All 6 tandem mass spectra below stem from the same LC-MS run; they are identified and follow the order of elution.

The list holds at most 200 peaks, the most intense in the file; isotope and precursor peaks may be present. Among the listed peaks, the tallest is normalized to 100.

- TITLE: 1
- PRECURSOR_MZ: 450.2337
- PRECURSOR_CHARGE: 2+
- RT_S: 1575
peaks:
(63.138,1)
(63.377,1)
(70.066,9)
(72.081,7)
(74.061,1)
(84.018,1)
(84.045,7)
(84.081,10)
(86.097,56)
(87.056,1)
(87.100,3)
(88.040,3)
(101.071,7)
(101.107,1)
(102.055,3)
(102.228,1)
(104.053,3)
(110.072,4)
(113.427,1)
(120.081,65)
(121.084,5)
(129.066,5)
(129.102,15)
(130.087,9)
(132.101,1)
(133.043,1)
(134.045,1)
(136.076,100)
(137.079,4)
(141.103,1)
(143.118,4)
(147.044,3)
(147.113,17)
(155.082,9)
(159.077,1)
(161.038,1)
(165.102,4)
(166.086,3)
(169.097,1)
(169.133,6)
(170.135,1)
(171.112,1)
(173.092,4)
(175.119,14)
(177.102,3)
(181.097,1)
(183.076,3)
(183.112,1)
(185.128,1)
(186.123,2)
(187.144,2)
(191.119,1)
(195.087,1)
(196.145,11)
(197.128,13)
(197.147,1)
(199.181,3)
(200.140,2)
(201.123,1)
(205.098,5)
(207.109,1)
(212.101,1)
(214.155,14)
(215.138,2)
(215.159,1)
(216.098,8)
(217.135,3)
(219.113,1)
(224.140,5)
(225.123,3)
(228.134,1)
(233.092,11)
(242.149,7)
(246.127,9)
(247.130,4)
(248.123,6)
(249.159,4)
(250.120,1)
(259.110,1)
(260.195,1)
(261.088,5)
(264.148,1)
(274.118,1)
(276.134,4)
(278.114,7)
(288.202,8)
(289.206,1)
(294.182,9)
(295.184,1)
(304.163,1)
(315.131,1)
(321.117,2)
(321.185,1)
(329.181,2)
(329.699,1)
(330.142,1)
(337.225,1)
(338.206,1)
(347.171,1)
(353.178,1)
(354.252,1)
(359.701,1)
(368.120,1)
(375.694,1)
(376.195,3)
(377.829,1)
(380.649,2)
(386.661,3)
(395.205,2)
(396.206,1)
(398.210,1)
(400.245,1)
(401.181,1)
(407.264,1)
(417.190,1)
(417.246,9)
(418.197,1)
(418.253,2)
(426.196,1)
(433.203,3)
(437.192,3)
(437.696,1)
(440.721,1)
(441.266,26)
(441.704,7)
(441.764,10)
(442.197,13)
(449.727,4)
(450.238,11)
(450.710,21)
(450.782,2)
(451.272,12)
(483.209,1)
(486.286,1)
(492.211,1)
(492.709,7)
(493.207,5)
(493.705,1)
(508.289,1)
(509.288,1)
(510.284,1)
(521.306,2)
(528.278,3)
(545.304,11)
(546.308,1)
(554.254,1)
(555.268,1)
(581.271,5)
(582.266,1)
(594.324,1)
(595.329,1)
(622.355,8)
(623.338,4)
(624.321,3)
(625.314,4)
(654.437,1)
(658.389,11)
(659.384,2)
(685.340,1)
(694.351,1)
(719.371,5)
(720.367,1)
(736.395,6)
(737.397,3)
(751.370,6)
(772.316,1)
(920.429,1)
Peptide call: YNTNIFK (confident, 99%)
Calculated mass: 898.4549 Da | Share of listed intensity explained: 42% | Source protein: Ketimine reductase mu-crystallin (PSYICH_LOCUS1507, A0A9P0CHL8)
Identified fragments: 74.061 = immonium T, 84.081 = immonium K-NH3, 86.097 = immonium L/I, 87.056 = immonium N, 87.100 = immonium L/I isotope, 101.107 = immonium K, 120.081 = immonium F, 121.084 = immonium F isotope, 129.102 = y1-H2O, 130.087 = y1-NH3, 136.076 = immonium Y, 137.079 = immonium Y isotope, 147.113 = y1, 200.140 = int. NI-CO, 216.098 = int. NT, 228.134 = int. NI, 250.120 = a2, 261.088 = b2-NH3, 278.114 = b2, 294.182 = y2, 295.184 = y2 isotope, 329.181 = int. TNI, 330.142 = int. NTN, 359.701 = y6-H2O++, 407.264 = y3, 521.306 = y4, 622.355 = y5, 719.371 = y6-NH3, 736.395 = y6, 737.397 = y6 isotope

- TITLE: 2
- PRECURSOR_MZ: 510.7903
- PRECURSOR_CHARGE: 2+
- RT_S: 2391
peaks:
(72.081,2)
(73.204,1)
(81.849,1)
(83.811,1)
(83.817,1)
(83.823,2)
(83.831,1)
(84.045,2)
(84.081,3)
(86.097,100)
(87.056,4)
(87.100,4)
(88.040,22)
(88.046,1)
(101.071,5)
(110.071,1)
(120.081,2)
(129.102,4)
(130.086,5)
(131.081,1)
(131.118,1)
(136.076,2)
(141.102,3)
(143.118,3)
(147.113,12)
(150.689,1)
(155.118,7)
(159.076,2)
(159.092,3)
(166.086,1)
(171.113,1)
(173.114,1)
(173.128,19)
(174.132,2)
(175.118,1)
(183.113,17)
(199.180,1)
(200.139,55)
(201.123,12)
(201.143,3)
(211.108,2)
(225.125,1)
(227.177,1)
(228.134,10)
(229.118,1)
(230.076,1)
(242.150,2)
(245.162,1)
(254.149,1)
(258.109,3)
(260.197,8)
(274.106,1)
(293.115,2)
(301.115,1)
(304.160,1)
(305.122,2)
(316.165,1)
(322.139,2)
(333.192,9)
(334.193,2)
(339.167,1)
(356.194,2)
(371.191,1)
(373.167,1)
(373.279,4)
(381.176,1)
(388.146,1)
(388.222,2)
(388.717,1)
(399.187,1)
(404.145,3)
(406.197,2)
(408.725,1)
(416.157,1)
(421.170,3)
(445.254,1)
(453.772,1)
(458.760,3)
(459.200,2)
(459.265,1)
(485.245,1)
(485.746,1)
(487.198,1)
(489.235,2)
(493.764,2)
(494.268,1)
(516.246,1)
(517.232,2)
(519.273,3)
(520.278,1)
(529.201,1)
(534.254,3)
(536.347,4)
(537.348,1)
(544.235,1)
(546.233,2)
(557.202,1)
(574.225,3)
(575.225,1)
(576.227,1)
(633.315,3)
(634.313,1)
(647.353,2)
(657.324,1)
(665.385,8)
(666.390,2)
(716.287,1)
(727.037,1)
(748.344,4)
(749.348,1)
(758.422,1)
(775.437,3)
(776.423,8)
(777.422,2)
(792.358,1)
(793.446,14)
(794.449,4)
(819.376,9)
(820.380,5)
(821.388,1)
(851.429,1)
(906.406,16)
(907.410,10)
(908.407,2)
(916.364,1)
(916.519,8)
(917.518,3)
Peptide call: NLQEYLLK (confident, 99%)
Calculated mass: 1019.5651 Da | Share of listed intensity explained: 58% | Source protein: glutathione transferase (PSYICH_LOCUS2917, A0A9P0CLF4)
Identified fragments: 84.045 = immonium E-H2O, 84.081 = immonium K-NH3, 86.097 = immonium L/I, 87.056 = a1, 87.100 = immonium L/I isotope, 101.071 = immonium Q, 129.102 = y1-H2O, 130.086 = y1-NH3, 136.076 = immonium Y, 147.113 = y1, 199.180 = int. LL-CO, 200.139 = a2, 201.143 = a2 isotope, 211.108 = b2-NH3, 227.177 = int. LL, 228.134 = b2, 242.150 = int. LQ, 258.109 = int. QE, 260.197 = y2, 293.115 = int. EY, 333.192 = y5++, 339.167 = b3-NH3, 356.194 = b3, 371.191 = int. LQE, 373.279 = y3, 388.222 = y6-H2O++, 388.717 = y6-NH3++, 406.197 = int. EYL, 421.170 = int. QEY, 445.254 = y7-NH3++, 453.772 = y7++, 534.254 = int. LQEY, 536.347 = y4, 537.348 = y4 isotope, 665.385 = y5, 666.390 = y5 isotope, 775.437 = y6-H2O, 776.423 = y6-NH3, 777.422 = y6-NH3 isotope, 793.446 = y6, 794.449 = y6 isotope
Likely interfering peptide: ISADNWWK, 2+, precursor 510.25. Ions: 201.123 = b2, 519.273 = y3, 633.315 = y4, 748.344 = y5, 819.376 = y6, 906.406 = y7

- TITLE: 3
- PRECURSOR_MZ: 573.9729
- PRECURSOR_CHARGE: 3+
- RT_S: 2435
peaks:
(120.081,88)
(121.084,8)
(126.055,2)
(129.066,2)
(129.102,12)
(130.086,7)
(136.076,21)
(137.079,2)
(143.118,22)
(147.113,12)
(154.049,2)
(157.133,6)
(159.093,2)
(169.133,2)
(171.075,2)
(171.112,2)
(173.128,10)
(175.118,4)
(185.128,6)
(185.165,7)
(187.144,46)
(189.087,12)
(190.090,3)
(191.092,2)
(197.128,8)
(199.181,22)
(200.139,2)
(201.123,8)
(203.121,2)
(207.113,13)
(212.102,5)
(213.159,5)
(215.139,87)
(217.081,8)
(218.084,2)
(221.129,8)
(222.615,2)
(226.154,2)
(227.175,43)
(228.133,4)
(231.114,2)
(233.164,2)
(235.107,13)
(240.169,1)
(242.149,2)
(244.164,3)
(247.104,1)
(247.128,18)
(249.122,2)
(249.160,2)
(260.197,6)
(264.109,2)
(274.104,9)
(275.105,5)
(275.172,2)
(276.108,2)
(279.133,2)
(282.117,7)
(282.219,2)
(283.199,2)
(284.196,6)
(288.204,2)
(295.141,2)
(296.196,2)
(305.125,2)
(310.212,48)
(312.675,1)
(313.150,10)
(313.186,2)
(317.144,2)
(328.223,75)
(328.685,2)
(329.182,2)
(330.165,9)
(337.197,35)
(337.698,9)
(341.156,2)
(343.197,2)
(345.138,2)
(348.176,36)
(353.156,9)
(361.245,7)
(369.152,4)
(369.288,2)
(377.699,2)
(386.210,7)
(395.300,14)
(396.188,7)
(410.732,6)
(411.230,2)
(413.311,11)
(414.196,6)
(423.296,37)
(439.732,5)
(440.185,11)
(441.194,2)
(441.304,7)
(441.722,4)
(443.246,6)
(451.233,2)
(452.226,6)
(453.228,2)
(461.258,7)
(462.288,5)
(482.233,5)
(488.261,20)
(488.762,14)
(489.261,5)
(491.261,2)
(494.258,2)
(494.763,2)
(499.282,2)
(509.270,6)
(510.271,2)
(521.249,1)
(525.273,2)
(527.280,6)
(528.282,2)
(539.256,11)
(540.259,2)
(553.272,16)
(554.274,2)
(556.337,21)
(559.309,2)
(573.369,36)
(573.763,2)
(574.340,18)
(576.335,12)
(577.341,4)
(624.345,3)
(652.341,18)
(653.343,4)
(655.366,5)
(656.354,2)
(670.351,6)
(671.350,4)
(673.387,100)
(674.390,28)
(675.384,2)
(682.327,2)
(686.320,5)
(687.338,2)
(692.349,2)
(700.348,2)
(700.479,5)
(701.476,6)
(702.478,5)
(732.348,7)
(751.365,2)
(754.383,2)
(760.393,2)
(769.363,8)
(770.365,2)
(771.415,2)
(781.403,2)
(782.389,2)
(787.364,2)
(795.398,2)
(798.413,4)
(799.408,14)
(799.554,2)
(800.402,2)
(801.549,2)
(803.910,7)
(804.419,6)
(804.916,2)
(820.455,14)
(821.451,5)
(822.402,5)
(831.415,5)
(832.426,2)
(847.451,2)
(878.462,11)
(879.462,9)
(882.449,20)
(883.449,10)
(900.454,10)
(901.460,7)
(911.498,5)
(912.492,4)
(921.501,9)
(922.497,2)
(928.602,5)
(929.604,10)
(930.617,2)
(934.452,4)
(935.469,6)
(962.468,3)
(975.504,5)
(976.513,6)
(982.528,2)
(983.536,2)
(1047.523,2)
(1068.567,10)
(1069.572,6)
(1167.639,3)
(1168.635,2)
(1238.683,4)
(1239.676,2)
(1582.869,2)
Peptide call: LSSGHAVFTFPNTTLK (confident, 99%)
Calculated mass: 1718.8992 Da | Share of listed intensity explained: 37% | Source protein: Sulfide:quinone oxidoreductase, mitochondrial (PSYICH_LOCUS2567, A0A9P0CJX7)
Identified fragments: 120.081 = immonium F, 121.084 = immonium F isotope, 129.102 = y1-H2O, 130.086 = y1-NH3, 147.113 = y1, 173.128 = a2, 201.123 = b2, 260.197 = y2, 264.109 = int. SGH-H2O, 282.117 = int. SGH, 295.141 = int. PNT-H2O, 313.150 = int. PNT, 317.144 = int. NTT, 328.685 = y6-NH3++, 337.197 = y6++, 337.698 = y6++ isotope, 353.156 = int. SGHA, 361.245 = y3, 369.152 = int. SSGH, 410.732 = y7++, 411.230 = y7++ isotope, 414.196 = int. PNTT, 441.722 = b9-H2O++, 461.258 = y8++, 462.288 = y4, 482.233 = b5, 527.280 = int. PNTTL, 528.282 = int. PNTTL isotope, 553.272 = b6, 554.274 = b6 isotope, 559.309 = y5-NH3, 576.335 = y5, 577.341 = y5 isotope, 624.345 = a7, 652.341 = b7, 653.343 = b7 isotope, 673.387 = y6, 674.390 = y6 isotope, 760.393 = y14++, 771.415 = a8, 781.403 = b8-H2O, 795.398 = y15-NH3++, 799.408 = b8, 803.910 = y15++, 804.419 = y15++ isotope, 804.916 = y15++ 2nd isotope, 820.455 = y7, 821.451 = y7 isotope, 882.449 = b9-H2O, 883.449 = b9-H2O isotope, 900.454 = b9, 901.460 = b9 isotope, 921.501 = y8, 922.497 = y8 isotope, 1047.523 = b10, 1068.567 = y9, 1069.572 = y9 isotope, 1167.639 = y10, 1168.635 = y10 isotope, 1238.683 = y11, 1239.676 = y11 isotope

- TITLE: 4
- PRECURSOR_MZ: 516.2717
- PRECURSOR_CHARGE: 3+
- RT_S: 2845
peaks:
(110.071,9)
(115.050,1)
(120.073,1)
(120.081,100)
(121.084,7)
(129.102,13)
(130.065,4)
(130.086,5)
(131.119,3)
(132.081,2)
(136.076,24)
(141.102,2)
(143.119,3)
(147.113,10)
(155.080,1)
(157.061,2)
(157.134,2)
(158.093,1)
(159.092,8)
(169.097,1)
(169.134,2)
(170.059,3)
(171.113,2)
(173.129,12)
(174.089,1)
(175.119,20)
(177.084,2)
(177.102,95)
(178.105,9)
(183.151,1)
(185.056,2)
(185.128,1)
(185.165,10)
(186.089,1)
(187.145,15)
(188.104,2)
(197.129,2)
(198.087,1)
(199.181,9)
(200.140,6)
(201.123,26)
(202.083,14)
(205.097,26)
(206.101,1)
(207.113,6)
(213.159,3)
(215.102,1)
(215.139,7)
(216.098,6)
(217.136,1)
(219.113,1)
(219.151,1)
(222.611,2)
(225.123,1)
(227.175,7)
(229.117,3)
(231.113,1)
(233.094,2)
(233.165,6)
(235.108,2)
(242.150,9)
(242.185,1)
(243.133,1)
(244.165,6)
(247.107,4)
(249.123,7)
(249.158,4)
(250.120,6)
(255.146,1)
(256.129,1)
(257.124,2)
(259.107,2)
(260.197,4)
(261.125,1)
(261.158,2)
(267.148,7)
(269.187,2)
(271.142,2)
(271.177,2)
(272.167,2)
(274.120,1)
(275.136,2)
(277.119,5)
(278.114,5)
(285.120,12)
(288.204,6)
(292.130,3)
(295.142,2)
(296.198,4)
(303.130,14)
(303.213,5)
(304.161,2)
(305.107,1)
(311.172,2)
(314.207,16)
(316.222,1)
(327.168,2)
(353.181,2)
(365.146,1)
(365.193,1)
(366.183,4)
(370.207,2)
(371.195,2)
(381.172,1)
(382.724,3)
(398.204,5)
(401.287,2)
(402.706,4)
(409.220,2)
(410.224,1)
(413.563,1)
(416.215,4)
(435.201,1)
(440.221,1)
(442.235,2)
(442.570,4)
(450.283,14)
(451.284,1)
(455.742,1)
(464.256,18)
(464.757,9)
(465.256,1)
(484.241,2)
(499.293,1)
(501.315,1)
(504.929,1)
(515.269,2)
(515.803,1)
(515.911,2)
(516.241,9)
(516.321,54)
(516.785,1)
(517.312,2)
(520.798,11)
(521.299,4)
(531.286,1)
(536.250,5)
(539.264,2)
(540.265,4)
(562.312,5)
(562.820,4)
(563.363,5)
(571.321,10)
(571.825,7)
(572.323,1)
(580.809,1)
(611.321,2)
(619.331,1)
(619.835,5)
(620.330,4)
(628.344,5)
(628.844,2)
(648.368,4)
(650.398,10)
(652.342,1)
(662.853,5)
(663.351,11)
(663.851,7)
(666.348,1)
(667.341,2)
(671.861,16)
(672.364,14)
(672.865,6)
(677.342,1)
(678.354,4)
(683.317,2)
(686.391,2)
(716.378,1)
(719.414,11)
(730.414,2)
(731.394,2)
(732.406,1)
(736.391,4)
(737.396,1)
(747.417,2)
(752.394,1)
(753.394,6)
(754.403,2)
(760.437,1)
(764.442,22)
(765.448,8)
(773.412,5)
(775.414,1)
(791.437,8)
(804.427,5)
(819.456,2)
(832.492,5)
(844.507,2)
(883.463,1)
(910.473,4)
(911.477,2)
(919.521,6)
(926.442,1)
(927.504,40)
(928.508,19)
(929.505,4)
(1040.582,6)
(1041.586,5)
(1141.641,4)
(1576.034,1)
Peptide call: GFSNTIYNSIFKR (confident, 99%)
Calculated mass: 1545.7940 Da | Share of listed intensity explained: 62% | Source protein: Complex III subunit 9 (PSYICH_LOCUS9784, A0A9P0D172)
Identified fragments: 120.081 = immonium F, 121.084 = immonium F isotope, 136.076 = immonium Y, 158.093 = y1-NH3, 173.129 = int. SI-CO, 174.089 = int. SN-CO, 175.119 = y1, 177.102 = a2, 178.105 = a2 isotope, 187.145 = int. TI-CO, 188.104 = int. NT-CO, 197.129 = int. TI-H2O, 198.087 = int. NT-H2O, 201.123 = int. SI, 202.083 = int. SN, 205.097 = b2, 206.101 = b2 isotope, 207.113 = int. FS-CO, 215.139 = int. TI, 216.098 = int. NT, 233.165 = int. IF-CO, 235.108 = int. FS, 250.120 = int. YN-CO, 261.158 = int. IF, 274.120 = b3-H2O, 278.114 = int. YN, 285.120 = int. SNT-H2O, 292.130 = b3, 303.130 = int. SNT, 303.213 = y2, 365.146 = int. YNS, 382.724 = y6++, 416.215 = int. SNTI, 450.283 = y3, 451.284 = y3 isotope, 455.742 = y7-NH3++, 464.256 = y7++, 464.757 = y7++ isotope, 465.256 = y7++ 2nd isotope, 520.798 = y8++, 521.299 = y8++ isotope, 562.312 = y9-H2O++, 563.363 = y4, 571.321 = y9++, 571.825 = y9++ isotope, 572.323 = y9++ 2nd isotope, 619.835 = y10-NH3++, 628.344 = y10++, 628.844 = y10++ isotope, 650.398 = y5, 662.853 = y11-H2O++, 663.351 = y11-NH3++, 663.851 = y11-NH3++ isotope, 671.861 = y11++, 672.364 = y11++ isotope, 672.865 = y11++ 2nd isotope, 736.391 = y12-H2O++, 747.417 = y6-NH3, 764.442 = y6, 765.448 = y6 isotope, 910.473 = y7-NH3, 911.477 = y7-NH3 isotope, 927.504 = y7, 928.508 = y7 isotope, 929.505 = y7 2nd isotope, 1040.582 = y8, 1041.586 = y8 isotope, 1141.641 = y9

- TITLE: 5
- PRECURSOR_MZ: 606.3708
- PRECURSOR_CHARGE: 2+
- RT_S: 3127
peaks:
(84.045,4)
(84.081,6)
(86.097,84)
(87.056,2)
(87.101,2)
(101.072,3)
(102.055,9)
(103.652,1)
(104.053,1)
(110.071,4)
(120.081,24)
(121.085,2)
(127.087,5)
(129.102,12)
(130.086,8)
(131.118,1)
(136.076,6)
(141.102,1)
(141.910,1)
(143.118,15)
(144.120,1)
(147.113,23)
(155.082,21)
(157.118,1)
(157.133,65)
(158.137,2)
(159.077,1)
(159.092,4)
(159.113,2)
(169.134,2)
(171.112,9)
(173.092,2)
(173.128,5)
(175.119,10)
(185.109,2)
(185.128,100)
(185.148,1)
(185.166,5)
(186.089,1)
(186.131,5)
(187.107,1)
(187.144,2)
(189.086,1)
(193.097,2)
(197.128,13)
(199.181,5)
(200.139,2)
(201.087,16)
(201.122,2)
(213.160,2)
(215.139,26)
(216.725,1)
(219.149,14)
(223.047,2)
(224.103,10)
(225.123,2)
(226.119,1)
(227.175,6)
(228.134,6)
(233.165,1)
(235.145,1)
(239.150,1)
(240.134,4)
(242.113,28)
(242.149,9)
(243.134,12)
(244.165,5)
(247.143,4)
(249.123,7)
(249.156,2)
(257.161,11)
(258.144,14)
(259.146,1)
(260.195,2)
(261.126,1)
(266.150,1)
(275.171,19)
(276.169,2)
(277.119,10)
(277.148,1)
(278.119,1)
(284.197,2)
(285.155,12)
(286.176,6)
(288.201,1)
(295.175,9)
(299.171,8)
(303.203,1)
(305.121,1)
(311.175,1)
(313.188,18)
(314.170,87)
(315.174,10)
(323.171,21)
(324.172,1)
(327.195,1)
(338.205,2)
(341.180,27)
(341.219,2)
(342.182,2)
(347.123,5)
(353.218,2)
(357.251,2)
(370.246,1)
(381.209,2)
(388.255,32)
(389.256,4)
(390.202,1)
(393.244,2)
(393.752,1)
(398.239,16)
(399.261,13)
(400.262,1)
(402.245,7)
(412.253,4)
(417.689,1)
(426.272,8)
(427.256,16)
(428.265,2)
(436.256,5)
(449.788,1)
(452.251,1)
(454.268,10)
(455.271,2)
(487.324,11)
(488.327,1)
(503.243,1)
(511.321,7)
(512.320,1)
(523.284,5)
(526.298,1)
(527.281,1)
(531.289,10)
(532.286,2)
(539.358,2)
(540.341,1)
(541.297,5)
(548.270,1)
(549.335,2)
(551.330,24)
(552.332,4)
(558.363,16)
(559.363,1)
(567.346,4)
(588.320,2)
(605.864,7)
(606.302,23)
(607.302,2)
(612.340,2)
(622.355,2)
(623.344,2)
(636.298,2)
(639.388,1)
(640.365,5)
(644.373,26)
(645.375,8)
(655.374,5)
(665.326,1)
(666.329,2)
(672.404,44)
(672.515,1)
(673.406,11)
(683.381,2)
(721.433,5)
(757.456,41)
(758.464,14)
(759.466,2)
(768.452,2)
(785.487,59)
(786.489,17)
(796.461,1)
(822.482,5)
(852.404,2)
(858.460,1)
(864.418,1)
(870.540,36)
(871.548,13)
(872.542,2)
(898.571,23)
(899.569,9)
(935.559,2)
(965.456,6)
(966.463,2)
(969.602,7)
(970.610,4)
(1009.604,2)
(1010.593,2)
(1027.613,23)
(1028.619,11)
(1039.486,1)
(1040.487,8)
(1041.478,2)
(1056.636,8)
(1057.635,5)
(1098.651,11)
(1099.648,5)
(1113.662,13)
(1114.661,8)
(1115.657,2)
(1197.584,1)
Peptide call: LAEIINAVIQK (confident, 99%)
Calculated mass: 1210.7285 Da | Share of listed intensity explained: 57% | Source protein: Uncharacterized protein (PSYICH_LOCUS4384, A0A9P0CR35)
Identified fragments: 84.045 = immonium E-H2O, 84.081 = immonium K-NH3, 86.097 = immonium L/I, 87.056 = immonium N, 87.101 = immonium L/I isotope, 101.072 = immonium Q, 102.055 = immonium E, 129.102 = y1-H2O, 130.086 = y1-NH3, 143.118 = int. AV-CO, 144.120 = int. AV-CO isotope, 147.113 = y1, 157.133 = a2, 158.137 = a2 isotope, 171.112 = int. AV, 173.092 = int. AE-CO, 185.128 = b2, 185.166 = int. VI-CO, 186.089 = int. NA, 199.181 = int. II-CO, 200.139 = int. IN-CO, 201.087 = int. AE, 213.160 = int. VI, 215.139 = int. EI-CO, 225.123 = int. EI-H2O, 227.175 = int. II, 228.134 = int. IN, 242.149 = int. IQ, 243.134 = int. EI, 257.161 = y2-H2O, 258.144 = y2-NH3, 259.146 = y2-NH3 isotope, 275.171 = y2, 284.197 = int. AVI, 285.155 = int. NAV, 286.176 = a3, 299.171 = int. INA, 314.170 = b3, 315.174 = b3 isotope, 341.219 = int. IIN, 370.246 = y3-H2O, 388.255 = y3, 389.256 = y3 isotope, 393.244 = y7++, 398.239 = int. INAV, 399.261 = a4, 400.262 = a4 isotope, 412.253 = int. IINA, 427.256 = b4, 449.788 = y8++, 487.324 = y4, 488.327 = y4 isotope, 540.341 = b5, 558.363 = y5, 559.363 = y5 isotope, 655.374 = y6-NH3, 672.404 = y6, 673.406 = y6 isotope, 785.487 = y7, 786.489 = y7 isotope, 898.571 = y8, 899.569 = y8 isotope, 1009.604 = y9-H2O, 1010.593 = y9-NH3, 1027.613 = y9, 1028.619 = y9 isotope, 1098.651 = y10, 1099.648 = y10 isotope

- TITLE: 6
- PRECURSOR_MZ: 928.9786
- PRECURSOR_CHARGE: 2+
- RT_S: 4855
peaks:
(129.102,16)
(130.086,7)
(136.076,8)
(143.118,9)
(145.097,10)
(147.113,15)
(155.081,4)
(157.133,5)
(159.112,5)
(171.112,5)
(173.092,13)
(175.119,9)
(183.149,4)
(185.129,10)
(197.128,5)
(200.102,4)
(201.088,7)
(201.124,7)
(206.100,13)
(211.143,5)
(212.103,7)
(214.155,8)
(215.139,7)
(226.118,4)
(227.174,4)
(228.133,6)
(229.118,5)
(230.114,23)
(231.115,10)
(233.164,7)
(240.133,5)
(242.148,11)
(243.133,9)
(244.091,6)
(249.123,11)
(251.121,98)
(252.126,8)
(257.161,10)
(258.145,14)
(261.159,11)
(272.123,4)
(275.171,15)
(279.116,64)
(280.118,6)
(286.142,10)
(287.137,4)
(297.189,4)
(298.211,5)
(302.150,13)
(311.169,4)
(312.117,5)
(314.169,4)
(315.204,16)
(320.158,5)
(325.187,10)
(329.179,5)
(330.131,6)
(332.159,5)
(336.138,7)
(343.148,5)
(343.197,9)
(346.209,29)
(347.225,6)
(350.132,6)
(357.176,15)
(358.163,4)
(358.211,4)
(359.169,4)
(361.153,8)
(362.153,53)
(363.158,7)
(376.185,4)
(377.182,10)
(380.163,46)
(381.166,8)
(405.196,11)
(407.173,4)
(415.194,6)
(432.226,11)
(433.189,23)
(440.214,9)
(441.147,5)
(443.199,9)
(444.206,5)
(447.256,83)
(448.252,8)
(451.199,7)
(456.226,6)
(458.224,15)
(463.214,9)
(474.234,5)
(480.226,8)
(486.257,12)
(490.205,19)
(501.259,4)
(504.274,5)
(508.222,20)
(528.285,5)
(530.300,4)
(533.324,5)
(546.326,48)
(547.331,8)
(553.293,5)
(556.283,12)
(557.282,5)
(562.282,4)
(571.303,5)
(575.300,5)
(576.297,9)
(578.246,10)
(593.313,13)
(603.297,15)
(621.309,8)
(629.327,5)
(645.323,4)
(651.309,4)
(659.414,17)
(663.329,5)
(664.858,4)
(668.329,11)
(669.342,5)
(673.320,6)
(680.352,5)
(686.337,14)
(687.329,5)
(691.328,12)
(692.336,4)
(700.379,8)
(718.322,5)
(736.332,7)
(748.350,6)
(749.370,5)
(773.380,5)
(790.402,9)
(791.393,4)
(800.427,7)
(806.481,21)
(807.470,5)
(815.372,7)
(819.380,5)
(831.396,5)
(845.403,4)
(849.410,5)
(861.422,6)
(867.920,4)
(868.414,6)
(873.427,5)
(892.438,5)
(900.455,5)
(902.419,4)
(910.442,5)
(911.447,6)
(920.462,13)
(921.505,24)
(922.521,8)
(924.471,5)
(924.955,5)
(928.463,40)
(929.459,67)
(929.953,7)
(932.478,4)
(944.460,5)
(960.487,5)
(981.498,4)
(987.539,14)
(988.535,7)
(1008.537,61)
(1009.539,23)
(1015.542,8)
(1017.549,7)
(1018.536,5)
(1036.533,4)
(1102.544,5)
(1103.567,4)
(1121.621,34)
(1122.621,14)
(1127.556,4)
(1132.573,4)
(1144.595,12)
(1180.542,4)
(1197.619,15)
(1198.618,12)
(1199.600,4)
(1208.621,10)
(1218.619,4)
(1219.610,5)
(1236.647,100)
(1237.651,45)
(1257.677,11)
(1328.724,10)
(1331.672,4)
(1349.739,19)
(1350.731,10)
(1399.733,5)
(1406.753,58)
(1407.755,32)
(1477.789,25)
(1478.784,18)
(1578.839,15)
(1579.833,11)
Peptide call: MFTAGIDLSDFIVTAQK (confident, 99%)
Calculated mass: 1855.9390 Da | Share of listed intensity explained: 60% | Source protein: Delta(3,5)-Delta(2,4)-dienoyl-CoA isomerase, mitochondrial (PSYICH_LOCUS7650, A0A9P0GBH5)
Identified fragments: 129.102 = y1-H2O, 130.086 = y1-NH3, 143.118 = int. GI-CO, 145.097 = int. TA-CO, 147.113 = y1, 155.081 = int. TA-H2O, 171.112 = int. GI, 173.092 = int. TA, 200.102 = int. AQ, 201.124 = int. LS, 212.103 = int. TAG-H2O, 229.118 = int. ID, 230.114 = int. TAG, 231.115 = int. FT-H2O, 233.164 = int. FI-CO, 242.148 = int. AGI, 249.123 = int. FT, 251.121 = a2, 252.126 = a2 isotope, 257.161 = y2-H2O, 258.145 = y2-NH3, 261.159 = int. FI, 275.171 = y2, 279.116 = b2, 280.118 = b2 isotope, 286.142 = int. GID, 302.150 = int. FTA-H2O, 320.158 = int. FTA, 329.179 = y3-NH3, 343.197 = int. TAGI, 346.209 = y3, 350.132 = int. SDF, 357.176 = int. AGID, 362.153 = b3-H2O, 363.158 = b3-H2O isotope, 376.185 = int. DFI, 377.182 = int. FTAG, 380.163 = b3, 381.166 = b3 isotope, 433.189 = b4-H2O, 447.256 = y4, 451.199 = b4, 480.226 = a5, 508.222 = b5, 546.326 = y5, 547.331 = y5 isotope, 593.313 = a6, 603.297 = b6-H2O, 621.309 = b6, 659.414 = y6, 718.322 = b7-H2O, 736.332 = b7, 806.481 = y7, 849.410 = b8, 920.462 = p-NH3++, 921.505 = y8, 1008.537 = y9, 1009.539 = y9 isotope, 1121.621 = y10, 1122.621 = y10 isotope, 1180.542 = b11-H2O, 1236.647 = y11, 1237.651 = y11 isotope, 1349.739 = y12, 1350.731 = y12 isotope, 1406.753 = y13, 1407.755 = y13 isotope, 1477.789 = y14, 1478.784 = y14 isotope, 1578.839 = y15, 1579.833 = y15 isotope

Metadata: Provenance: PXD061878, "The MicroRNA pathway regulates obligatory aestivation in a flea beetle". The biological source of the sample is Psylliodes chrysocephalus. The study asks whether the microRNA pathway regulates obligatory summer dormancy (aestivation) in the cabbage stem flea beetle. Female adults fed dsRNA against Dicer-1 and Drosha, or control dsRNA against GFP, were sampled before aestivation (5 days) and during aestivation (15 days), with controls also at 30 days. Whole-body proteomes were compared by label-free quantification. Conditions of this sample: material: whole body, adult females (pool of 4). The protein sample was treated with trypsin for digestion. MS2 spectra: HCD, acquired on Q Exactive.